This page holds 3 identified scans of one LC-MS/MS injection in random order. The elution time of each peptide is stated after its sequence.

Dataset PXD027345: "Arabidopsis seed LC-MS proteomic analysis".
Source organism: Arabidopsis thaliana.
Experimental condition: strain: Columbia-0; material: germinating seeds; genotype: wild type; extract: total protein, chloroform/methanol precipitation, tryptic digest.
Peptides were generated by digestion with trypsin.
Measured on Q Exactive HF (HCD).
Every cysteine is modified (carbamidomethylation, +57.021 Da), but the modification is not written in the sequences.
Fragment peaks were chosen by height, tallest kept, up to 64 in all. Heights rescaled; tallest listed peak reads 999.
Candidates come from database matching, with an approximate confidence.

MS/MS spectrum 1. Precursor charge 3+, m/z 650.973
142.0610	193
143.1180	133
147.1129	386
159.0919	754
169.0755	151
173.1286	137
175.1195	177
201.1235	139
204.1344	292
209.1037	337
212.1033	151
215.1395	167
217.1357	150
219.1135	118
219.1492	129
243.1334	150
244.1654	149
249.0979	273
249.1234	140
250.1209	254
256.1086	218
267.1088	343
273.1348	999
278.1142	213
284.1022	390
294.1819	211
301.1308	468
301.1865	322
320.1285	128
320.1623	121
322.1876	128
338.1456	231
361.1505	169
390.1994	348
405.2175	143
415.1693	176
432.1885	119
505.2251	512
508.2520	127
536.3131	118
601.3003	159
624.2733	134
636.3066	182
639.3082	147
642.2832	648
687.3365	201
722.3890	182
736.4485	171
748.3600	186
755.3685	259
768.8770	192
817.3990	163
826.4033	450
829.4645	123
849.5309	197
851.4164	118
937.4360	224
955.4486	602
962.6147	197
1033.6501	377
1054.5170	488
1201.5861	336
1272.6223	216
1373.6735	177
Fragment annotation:
y1	147.1129
y2	204.1344
y4	390.1994
y5	505.2251
y6	642.2832
y7	755.3685
y8	826.4033
y9	955.4486
y10	1054.5170
y11	1201.5861
y11^2	601.3003
y12	1272.6223
y13	1373.6735
y13^2	687.3365
y14^2	768.8770
b2	301.1308
b3	415.1693
y6-H2O	624.2733
y9-H2O	937.4360
b2-NH3	284.1022
a2	273.1348
AF internal	219.1135
NY-CO internal	250.1209
NY internal	278.1142
TAF internal	320.1623
AIH internal	322.1876
W immonium	159.0919
Proposed sequence: NWNYTAFVEAIHN[Deamidated]GEGK - 99%
Eluted at 41.8 min

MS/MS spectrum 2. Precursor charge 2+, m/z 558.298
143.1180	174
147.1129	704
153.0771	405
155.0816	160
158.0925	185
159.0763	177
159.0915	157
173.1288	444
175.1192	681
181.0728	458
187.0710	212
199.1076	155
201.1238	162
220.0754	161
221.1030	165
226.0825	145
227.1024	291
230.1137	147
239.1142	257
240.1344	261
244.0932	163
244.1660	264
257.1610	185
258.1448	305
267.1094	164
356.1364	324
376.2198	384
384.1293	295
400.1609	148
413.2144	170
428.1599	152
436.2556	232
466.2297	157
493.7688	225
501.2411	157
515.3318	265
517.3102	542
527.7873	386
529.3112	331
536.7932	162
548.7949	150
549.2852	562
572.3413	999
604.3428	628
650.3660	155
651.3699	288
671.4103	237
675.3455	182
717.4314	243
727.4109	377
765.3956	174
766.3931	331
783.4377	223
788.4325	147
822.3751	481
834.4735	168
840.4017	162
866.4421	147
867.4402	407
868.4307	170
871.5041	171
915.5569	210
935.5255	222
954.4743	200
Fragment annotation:
y1	147.1129
y3	376.2198
y5	572.3413
y6	671.4103
y7	834.4735
y8	935.5255
b1	181.0728
y2-H2O	257.1610
y2-NH3	258.1448
a1	153.0771
Proposed sequence: [Carbamyl]-HTYVPVTQK - 90%
Eluted at 16.6 min

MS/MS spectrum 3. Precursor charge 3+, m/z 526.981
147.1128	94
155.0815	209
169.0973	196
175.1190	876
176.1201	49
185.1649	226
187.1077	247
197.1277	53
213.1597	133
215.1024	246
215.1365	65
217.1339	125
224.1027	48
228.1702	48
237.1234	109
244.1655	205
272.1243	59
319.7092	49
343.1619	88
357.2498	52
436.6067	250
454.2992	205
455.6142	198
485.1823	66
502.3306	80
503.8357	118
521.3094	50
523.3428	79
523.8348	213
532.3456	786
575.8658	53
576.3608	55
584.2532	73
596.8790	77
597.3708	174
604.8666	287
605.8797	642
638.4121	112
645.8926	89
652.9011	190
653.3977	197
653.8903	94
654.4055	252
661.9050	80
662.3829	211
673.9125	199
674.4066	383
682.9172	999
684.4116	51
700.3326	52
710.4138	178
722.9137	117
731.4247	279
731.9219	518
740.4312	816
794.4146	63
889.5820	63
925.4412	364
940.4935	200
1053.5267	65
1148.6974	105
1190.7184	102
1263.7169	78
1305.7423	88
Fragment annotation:
y1	175.1190
y5	638.4121
y5^2	319.7092
y7^2	454.2992
y8^2	503.8357
y9^2	532.3456
y10^2	605.8797
y11^2	654.4055
y11^3	436.6067
y12^2	682.9172
y12^3	455.6142
y13^2	740.4312
b2	215.1024
b3	272.1243
y4-H2O	523.3428
y9-NH3^2	523.8348
y10-NH3^2	597.3708
y11-NH3^2	645.8926
y12-NH3^2	674.4066
y13-NH3^2	731.9219
a2	187.1077
GP internal	155.0815
VI-CO internal	185.1649
VI internal	213.1597
y1 isotope	176.1201
Proposed sequence: VN[Deamidated]GPFGVIRPPLRR - 99%
Eluted at 30.1 min